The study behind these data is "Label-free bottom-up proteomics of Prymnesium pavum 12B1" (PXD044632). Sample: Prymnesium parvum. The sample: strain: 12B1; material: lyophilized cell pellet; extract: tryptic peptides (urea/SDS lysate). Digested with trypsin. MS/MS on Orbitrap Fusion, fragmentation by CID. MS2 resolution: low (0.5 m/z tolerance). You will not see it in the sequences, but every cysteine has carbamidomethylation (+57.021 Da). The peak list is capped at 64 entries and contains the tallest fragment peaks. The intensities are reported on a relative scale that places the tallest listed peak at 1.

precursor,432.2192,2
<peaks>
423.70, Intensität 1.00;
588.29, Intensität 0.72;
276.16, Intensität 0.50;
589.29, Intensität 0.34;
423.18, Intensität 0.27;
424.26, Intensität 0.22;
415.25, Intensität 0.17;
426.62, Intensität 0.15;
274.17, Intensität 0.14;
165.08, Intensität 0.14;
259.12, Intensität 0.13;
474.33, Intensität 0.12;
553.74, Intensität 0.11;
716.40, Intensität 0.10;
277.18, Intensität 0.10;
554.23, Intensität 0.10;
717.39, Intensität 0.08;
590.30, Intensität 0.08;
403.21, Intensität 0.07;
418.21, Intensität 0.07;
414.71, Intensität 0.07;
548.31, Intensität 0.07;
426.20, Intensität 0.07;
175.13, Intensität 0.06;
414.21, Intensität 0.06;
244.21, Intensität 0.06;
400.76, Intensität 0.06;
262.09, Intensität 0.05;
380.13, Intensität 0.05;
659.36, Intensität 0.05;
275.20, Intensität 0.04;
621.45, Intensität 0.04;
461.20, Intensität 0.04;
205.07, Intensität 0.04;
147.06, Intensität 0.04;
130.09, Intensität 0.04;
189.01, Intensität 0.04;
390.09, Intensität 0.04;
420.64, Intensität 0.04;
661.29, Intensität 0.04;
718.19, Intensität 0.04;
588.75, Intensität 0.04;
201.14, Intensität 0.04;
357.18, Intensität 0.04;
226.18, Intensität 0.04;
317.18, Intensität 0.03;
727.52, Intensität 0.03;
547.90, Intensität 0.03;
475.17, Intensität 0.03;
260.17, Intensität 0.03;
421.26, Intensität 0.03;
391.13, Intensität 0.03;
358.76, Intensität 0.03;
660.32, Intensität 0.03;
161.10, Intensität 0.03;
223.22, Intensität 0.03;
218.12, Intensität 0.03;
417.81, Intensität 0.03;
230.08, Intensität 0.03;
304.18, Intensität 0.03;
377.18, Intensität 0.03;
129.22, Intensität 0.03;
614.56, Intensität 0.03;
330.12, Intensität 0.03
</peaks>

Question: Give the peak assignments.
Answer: y1 +R 175.13, y2 +V 274.17, y3 +E 403.21, y4 +A 474.33, y5 +N 588.29, y6 +Q 716.40, b2 +FQ 276.16, b3 +N 390.09, b4 +A 461.20, b5 +E 590.30, b2-17 259.12, parent-18(2+) 423.70, y4 iso1 475.17

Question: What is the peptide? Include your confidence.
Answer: FQNAEVR, probability 99%